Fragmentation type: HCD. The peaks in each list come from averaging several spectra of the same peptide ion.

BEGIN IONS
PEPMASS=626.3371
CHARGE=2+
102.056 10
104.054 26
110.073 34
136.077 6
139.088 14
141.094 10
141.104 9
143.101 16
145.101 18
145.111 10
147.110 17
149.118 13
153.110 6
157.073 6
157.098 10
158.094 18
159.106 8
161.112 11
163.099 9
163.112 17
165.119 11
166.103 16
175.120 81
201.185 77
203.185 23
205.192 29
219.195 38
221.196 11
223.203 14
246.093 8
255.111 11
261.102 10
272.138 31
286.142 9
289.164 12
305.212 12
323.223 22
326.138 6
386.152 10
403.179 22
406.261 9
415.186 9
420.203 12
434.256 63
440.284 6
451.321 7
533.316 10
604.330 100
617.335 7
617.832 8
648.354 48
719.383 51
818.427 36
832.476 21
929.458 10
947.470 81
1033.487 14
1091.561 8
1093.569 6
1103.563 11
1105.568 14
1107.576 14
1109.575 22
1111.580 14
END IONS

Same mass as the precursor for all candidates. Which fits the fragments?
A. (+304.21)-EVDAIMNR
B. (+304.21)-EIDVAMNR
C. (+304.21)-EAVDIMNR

(A)
Count the b and y ions that match: 10 for A, 6 for B and 7 for C.

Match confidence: 0.99
Fragment assignments: 175.120 -> y1 +R | 289.164 -> y2 +N | 420.203 -> y3 +M | 604.330 -> y5 +AI | 818.427 -> y7 +VD | 434.256 -> b1 +(+304.21)-E | 533.316 -> b2 +V | 648.354 -> b3 +D | 719.383 -> b4 +A | 832.476 -> b5 +I | 158.094 -> y1-NH3 | 272.138 -> y2-NH3 | 403.179 -> y3-NH3 | 406.261 -> a1 | 617.335 -> prec-H2O++ | 617.832 -> prec-NH3++ | 246.093 -> int MN | 286.142 -> int VDA | 102.056 -> imm E | 104.054 -> imm M | 305.212 -> whole tag